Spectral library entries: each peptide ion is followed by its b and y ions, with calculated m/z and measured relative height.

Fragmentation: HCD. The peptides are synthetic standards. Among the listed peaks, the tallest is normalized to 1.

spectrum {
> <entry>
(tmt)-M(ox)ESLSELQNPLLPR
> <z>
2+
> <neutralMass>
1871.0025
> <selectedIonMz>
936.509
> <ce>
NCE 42
#m/z,RelativeIntensity,label
175.12,0.495,y1+
272.17,1.000,y2+
377.21,0.116,b1+
385.26,0.221,y3+
498.34,0.074,y4+
506.25,0.063,b2+
593.28,0.074,b3+
595.39,0.653,y5+
706.36,0.095,b4+
709.44,0.147,y6+
793.40,0.042,b5+
837.49,0.126,y7+
922.44,0.189,b6+
950.58,0.211,y8+
1035.52,0.042,b7+
1079.62,0.095,y9+
1166.65,0.126,y10+
1279.74,0.053,y11+
1366.77,0.105,y12+
1495.81,0.074,y13+
}

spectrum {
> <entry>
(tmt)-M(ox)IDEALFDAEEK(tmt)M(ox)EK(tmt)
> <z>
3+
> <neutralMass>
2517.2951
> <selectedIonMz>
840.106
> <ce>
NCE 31
#m/z,RelativeIntensity,label
376.28,0.400,y1+
377.21,0.300,b1+
505.32,0.300,y2+
569.83,0.300,y5++
605.32,0.300,b3+
669.87,1.000,y7++
800.92,0.100,y9++
805.40,0.100,b5+
957.50,0.200,y12++
1071.56,0.100,y14++
1180.58,0.100,b8+
}

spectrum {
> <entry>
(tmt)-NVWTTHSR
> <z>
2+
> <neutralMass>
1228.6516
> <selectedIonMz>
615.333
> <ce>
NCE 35
#m/z,RelativeIntensity,label
175.12,1.000,y1+
262.15,0.180,y2+
344.21,0.840,b1+
399.21,0.140,y3+
443.28,0.530,b2+
484.76,0.180,b6++
500.26,0.150,y4+
528.28,0.240,b7++
601.31,0.210,y5+
629.36,0.260,b3+
730.41,0.340,b4+
787.38,0.640,y6+
831.46,0.650,b5+
886.45,0.460,y7+
968.52,0.170,b6+
1055.55,0.360,b7+
}

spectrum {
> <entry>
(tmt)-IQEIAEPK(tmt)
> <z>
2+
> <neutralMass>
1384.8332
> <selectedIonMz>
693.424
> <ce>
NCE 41
#m/z,RelativeIntensity,label
343.25,0.340,b1+
376.28,0.160,y1+
471.31,0.290,b2+
473.33,1.000,y2+
600.36,0.540,b3+
602.37,0.070,y3+
673.41,0.140,y4+
713.44,0.280,b4+
784.48,0.280,b5+
786.49,0.060,y5+
913.52,0.230,b6+
915.53,0.030,y6+
1043.59,0.040,y7+
}

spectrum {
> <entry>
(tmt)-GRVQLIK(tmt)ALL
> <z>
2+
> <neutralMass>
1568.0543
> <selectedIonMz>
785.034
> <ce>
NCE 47
#m/z,RelativeIntensity,label
132.10,0.036,y1+
245.19,0.036,y2+
287.19,0.393,b1+
392.26,0.071,b5++
443.29,1.000,b2+
448.80,0.071,b6++
514.36,0.428,y7++
542.36,0.464,b3+
627.43,0.607,b7++
641.94,0.036,y9++
662.95,0.179,b8++
670.42,0.357,b4+
673.48,0.357,y4+
783.50,0.322,b5+
786.57,0.143,y5+
896.59,0.500,b6+
899.65,0.036,y6+
1253.85,0.107,b7+
}

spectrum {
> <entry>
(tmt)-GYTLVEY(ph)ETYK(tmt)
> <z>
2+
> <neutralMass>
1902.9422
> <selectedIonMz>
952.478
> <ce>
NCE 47
#m/z,RelativeIntensity,label
287.19,0.900,b1+
376.28,0.480,y1+
450.26,0.790,b2+
539.34,0.180,y2+
551.30,1.000,b3+
640.39,0.080,y3+
664.39,0.500,b4+
763.46,0.190,b5+
769.43,0.030,y4+
892.50,0.120,b6+
}